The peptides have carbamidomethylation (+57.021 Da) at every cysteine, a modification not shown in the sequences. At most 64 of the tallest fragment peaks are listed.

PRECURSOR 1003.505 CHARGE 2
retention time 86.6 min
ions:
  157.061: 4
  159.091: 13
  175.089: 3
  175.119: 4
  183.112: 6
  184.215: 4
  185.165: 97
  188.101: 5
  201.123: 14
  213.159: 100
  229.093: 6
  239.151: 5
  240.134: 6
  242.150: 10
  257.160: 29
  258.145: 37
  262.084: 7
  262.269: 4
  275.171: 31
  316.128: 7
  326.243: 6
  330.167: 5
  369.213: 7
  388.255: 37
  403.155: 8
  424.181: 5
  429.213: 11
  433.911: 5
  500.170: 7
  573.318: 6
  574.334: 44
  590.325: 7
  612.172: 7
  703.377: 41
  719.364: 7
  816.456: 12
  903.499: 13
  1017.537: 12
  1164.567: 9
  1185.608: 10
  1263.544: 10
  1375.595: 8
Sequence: IVISSNNNM[Oxidation]NSIEWLQK (prob. 0.99)
Modifications: oxidation on M9 | Cleavages seen: 10 of 16 | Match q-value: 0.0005 | Protein match: Cytochrome c oxidase subunit 1 (Q2TIG8) | Observed mass: 2004.995 Da | Order not shown by the fragments: I1-V2, S4-N8, Q16-K17
Assignments: immonium W at 159.091, int(IS-H2O) at 183.112, a2 at 185.165, int(IS) at 201.123, b2 at 213.159, int(NN) at 229.093, int(LQ) at 242.150, y2-H2O at 257.160, y2-NH3 at 258.145, int(NM[Oxidation]) at 262.084, y2 at 275.171, int(EW) at 316.128, b3 at 326.243, int(SIE) at 330.167, y3 at 388.255, int(SSNN) at 403.155, int(IEW) at 429.213, y4 at 574.334, y5 at 703.377, y6 at 816.456, y7 at 903.499, y8 at 1017.537, y9 at 1164.567

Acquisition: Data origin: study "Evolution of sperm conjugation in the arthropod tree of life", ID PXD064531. Sample details: organism: Cuerna striata; material: spermatostyles (pooled from several males); extract: SDS-PAGE gel slice, in-gel tryptic digest; fraction: gel slice 3. Proteolysis was carried out with trypsin. Tandem mass spectra were obtained on Orbitrap Fusion Lumos.